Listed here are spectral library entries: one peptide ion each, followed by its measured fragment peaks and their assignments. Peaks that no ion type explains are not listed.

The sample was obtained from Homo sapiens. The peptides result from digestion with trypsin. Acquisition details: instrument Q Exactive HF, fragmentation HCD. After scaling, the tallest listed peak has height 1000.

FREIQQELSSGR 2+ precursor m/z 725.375
101.071 : 605 Imm-Q,
102.055 : 250 Imm-E,
120.081 : 681 Imm-F,
175.119 : 899 y1,
287.152 : 289 b2-NH3,
519.291 : 287 y5,
716.366 : 838 prec-H2O++,
716.861 : 1000 prec-NH3++,
776.389 : 242 y7,
904.454 : 323 y8,
931.475 : 314 b7,
1017.544 : 280 y9,
1146.582 : 420 y10
Confidence: 0.99